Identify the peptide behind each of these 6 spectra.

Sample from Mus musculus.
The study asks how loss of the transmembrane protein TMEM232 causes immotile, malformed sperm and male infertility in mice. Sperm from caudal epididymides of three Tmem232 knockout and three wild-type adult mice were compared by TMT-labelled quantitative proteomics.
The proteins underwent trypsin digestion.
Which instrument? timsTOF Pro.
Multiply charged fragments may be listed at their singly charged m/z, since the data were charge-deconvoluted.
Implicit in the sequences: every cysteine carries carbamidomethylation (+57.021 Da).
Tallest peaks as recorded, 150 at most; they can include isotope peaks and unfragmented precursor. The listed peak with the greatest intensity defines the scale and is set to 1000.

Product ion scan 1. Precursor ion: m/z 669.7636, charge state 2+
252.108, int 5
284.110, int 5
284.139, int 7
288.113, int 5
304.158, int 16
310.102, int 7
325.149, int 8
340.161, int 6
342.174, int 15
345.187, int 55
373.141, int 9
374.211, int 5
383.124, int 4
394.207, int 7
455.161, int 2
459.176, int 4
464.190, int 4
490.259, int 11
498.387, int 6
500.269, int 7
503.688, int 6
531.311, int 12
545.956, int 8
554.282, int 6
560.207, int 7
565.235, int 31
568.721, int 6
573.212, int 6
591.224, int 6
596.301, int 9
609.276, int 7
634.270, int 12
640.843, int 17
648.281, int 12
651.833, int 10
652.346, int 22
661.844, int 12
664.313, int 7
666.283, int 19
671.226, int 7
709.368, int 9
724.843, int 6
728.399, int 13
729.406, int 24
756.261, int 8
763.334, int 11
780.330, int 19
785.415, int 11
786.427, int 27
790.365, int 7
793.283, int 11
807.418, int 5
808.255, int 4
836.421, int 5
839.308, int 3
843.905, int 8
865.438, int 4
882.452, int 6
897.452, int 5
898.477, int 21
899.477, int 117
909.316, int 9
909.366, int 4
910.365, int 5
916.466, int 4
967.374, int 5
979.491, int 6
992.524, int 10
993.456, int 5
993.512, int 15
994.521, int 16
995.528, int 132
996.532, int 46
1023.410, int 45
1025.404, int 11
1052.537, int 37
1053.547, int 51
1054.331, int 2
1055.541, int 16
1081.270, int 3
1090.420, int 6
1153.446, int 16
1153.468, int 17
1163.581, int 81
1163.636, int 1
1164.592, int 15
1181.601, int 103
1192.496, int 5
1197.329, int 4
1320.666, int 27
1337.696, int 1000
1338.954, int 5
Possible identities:
1. DAEGGENTTCER [0.90]
Molecular formula: C49H79N17O25S
Theoretical neutral mass: 1337.5154 Da
Measured neutral mass: 1337.513 Da
Interpreted peaks:
1023.410: y9
565.235: y4
666.283: y5
780.330: y6
304.158: y2
288.113: a3
909.366: y7
464.190: y3

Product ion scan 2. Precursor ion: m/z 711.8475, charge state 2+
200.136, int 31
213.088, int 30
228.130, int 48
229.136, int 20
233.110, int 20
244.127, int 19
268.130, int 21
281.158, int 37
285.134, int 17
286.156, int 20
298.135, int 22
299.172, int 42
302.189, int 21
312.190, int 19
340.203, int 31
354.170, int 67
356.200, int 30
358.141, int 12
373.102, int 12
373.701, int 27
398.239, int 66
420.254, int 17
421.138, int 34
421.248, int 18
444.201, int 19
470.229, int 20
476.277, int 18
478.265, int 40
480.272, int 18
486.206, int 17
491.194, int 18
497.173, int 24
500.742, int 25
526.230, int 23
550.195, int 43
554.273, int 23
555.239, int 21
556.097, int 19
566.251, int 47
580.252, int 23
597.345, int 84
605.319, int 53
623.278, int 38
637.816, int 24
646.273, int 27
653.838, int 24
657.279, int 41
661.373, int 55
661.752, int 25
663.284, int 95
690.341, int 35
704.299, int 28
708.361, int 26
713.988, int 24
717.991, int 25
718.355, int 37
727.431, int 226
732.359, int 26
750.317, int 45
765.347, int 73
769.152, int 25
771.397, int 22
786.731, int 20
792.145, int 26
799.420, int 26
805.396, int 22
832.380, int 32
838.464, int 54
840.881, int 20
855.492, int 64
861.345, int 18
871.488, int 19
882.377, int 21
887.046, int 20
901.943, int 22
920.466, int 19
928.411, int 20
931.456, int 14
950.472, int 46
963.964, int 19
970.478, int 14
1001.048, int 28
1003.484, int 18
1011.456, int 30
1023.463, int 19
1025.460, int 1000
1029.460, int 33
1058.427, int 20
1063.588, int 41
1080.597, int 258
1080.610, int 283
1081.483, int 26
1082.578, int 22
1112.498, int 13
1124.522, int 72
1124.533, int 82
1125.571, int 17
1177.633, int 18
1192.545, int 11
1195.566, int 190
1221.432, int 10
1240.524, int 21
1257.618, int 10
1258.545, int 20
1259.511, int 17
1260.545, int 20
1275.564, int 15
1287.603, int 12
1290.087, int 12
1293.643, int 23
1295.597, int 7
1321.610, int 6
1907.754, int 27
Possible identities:
1. NIAVPYCELSEK [0.99]
Molecular formula: C62H99N15O21S
Theoretical neutral mass: 1421.6861 Da
Measured neutral mass: 1421.680 Da
Interpreted peaks:
1025.460: y8
1195.566: y10
663.284: internal PYCEL
1124.533: y9
765.347: y6
398.239: b4
605.319: y5
228.130: b2
750.317: internal PYCELS
550.195: internal PYCE
299.172: b3
478.265: b5-NH3
281.158: b3-H2O
200.136: a2
928.411: y7
476.277: y4

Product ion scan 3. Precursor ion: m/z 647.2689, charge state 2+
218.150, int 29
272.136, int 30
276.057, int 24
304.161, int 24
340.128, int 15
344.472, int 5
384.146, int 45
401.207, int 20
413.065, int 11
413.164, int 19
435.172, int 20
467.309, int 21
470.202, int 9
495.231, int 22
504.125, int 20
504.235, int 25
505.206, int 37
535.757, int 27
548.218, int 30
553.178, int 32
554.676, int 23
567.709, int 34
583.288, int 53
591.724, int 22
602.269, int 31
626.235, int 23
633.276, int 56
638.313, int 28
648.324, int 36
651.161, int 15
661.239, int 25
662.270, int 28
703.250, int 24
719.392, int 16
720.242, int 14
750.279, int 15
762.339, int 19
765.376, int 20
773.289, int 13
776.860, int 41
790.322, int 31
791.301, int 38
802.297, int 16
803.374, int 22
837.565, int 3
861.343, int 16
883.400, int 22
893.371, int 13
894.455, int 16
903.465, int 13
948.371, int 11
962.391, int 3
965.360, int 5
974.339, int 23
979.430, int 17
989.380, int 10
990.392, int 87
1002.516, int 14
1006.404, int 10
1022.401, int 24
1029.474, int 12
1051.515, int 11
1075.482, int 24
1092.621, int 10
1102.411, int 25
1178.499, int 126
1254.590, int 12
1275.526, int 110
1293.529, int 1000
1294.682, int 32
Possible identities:
1. DREMEEAEER [0.99]
Molecular formula: C49H80N16O23S
Theoretical neutral mass: 1292.5303 Da
Measured neutral mass: 1292.523 Da
Interpreted peaks:
1178.499: y9
990.392: b8
633.276: y5
384.146: b3-NH3
272.136: b2
504.235: y4
1102.411: b9-NH3
1022.401: y8
304.161: y2
762.339: y6
861.343: b7
893.371: y7
773.289: b6-NH3
962.391: a8

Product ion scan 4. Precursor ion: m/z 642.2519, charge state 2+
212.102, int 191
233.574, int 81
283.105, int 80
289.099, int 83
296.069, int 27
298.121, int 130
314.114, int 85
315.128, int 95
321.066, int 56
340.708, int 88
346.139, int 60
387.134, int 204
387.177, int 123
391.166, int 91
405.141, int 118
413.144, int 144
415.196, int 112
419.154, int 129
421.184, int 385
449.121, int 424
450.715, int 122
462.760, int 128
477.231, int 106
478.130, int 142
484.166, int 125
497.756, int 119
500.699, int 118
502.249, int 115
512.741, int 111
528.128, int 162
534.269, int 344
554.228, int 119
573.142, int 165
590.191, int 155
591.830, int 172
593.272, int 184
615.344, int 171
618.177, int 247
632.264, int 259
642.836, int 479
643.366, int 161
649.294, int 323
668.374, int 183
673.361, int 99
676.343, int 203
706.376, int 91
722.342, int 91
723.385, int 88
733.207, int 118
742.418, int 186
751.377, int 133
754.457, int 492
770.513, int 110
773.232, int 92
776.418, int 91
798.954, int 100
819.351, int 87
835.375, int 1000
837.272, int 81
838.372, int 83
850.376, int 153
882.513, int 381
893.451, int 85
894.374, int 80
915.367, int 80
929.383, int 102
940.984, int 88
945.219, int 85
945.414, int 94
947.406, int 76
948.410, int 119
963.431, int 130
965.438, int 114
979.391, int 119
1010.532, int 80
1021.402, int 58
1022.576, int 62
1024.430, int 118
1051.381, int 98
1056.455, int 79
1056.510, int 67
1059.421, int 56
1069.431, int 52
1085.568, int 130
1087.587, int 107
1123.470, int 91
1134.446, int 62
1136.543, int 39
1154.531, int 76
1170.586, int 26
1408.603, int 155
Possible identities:
1. CCQWDLCNK [0.99]
Molecular formula: C51H78N16O17S3
Theoretical neutral mass: 1282.4893 Da
Measured neutral mass: 1282.489 Da
Interpreted peaks:
835.375: y6
449.121: b3
421.184: y3
534.269: y4
649.294: y5
632.264: y5-NH3
618.177: b4-NH3
963.431: y7
733.207: b5-NH3
415.196: internal WDL
945.414: y7-H2O
1123.470: y8
321.066: b2

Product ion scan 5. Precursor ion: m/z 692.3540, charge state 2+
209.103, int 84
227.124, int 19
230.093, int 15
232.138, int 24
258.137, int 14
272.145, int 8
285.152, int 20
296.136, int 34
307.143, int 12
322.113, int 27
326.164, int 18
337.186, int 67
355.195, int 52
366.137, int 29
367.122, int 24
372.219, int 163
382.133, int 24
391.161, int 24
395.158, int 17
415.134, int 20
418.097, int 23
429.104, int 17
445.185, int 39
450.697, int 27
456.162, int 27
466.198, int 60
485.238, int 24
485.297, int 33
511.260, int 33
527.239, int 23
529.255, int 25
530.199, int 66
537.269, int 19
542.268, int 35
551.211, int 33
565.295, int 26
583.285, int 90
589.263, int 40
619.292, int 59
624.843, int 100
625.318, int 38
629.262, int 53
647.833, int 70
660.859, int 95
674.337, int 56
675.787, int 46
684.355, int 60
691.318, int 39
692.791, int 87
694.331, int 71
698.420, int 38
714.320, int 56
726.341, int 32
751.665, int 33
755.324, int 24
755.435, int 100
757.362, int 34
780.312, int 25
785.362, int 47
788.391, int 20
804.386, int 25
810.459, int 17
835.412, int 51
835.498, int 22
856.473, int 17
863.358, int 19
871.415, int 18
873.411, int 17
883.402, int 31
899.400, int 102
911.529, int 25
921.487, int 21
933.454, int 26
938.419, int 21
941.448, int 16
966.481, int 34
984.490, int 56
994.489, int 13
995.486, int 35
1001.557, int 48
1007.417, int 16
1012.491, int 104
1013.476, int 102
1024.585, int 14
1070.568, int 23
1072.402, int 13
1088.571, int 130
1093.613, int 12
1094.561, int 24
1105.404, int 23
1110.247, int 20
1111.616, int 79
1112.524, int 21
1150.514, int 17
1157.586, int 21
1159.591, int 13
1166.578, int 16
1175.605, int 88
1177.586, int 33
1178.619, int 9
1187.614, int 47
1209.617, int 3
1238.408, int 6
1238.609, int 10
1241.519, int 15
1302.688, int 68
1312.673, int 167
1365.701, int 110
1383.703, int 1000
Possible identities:
1. AHSSM(ox)VGVNLPQK [0.99]
Molecular formula: C58H98N18O19S
Theoretical neutral mass: 1382.6976 Da
Measured neutral mass: 1382.693 Da
Interpreted peaks:
1383.703: prec
1312.673: y12
372.219: y3
1088.571: y10
1012.491: b10
899.400: b9
755.435: y7
1175.605: y11
209.103: b2
647.833: y12-H2O(2+)
530.199: b5
619.292: b12(2+)
984.490: a10
629.262: b6
355.195: y3-NH3
1001.557: y9
785.362: b8
698.420: y6
296.136: b3
757.362: a8
485.297: y4
391.161: internal SM(ox)VG
1070.568: y10-H2O
1157.586: y11-H2O
994.489: b10-H2O

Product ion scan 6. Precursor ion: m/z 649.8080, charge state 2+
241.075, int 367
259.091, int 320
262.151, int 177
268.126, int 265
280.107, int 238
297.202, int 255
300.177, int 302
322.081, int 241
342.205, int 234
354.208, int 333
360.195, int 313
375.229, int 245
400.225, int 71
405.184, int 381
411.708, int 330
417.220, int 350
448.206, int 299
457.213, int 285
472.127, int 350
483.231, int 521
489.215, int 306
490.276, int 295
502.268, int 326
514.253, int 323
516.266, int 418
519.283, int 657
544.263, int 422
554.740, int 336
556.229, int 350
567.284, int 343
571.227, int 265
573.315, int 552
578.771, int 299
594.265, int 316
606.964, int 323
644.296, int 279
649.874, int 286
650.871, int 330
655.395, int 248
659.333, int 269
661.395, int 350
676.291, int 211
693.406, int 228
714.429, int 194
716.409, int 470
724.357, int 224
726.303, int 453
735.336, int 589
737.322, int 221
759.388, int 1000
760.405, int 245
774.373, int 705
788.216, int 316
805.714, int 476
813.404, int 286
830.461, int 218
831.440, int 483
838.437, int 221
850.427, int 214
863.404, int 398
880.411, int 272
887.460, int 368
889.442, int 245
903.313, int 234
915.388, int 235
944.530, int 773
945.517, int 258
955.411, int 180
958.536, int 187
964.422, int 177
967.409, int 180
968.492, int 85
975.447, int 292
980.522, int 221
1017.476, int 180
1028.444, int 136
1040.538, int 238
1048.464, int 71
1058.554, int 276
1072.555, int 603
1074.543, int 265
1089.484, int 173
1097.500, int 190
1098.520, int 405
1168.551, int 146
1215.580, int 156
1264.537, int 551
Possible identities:
1. (pyro)-QVAEEWVNQGR [0.90]
Molecular formula: C56H83N17O19
Theoretical neutral mass: 1297.6051 Da
Measured neutral mass: 1297.601 Da
Interpreted peaks:
759.388: y6
573.315: y5
726.303: b6
360.195: y3
457.213: y4-NH3
1017.476: y8